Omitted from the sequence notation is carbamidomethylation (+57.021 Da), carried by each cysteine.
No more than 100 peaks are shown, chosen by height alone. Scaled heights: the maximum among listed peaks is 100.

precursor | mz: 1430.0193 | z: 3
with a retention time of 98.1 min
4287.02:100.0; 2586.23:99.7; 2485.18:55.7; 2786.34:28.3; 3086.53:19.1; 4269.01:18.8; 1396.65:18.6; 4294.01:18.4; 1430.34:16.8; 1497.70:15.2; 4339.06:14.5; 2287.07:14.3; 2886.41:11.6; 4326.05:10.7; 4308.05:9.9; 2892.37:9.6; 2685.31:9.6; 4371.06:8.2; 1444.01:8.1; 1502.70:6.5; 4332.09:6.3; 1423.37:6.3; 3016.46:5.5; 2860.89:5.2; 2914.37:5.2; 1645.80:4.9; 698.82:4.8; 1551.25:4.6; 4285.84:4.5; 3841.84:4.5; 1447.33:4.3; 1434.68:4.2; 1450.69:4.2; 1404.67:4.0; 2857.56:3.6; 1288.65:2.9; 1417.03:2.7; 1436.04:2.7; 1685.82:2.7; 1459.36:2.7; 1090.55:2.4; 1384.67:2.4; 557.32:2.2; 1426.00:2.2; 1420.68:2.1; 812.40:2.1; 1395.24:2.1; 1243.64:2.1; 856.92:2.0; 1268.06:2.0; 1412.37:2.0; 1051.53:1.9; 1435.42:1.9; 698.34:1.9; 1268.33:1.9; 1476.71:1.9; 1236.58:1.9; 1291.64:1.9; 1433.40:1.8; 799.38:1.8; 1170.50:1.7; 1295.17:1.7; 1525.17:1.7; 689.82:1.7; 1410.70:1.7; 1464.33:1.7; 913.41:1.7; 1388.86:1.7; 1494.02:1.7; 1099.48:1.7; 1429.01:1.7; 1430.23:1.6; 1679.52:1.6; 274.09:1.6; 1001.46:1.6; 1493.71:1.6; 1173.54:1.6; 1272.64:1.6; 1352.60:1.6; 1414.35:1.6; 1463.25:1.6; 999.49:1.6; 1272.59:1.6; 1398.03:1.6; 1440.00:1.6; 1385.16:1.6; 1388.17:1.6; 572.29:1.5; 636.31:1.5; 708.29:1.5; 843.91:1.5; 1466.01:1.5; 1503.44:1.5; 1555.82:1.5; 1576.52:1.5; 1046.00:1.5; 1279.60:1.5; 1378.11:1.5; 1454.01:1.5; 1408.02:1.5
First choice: ATTFNYLTSCIMVTVTPTPSLDYTLTPLSGDQYTSCLR
Certainty: strong, 90%
Calculated monoisotopic mass: 4287.0425 Da | Precursor error: -1.5 ppm | Explained intensity: 42% | Bond coverage: 11 of 37 | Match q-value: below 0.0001 | Observed mass: 4287.036 Da | Residues the ladder does not order: A1-I11, M12-V13, P17-T18, P19-L25, P27-S29, G30-Q32, T34-R38
Peak annotations:
2586.23	y23
2485.18	y22
2786.34	y25
1396.65	y12
1497.70	y13
2287.07	y20
2892.37	b26
2685.31	y24
1502.70	b13
3016.46	y27
698.82	y12++
1434.68	y26-NH3++
1384.67	y25-H2O++
799.38	y6
689.82	y12-H2O++
1099.48	y9
1272.59	b11
1385.16	y25-H2O++ iso1
636.31	y5

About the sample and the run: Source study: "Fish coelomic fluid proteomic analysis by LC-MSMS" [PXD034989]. Protein cleavage by trypsin. Source instrument: timsTOF Pro.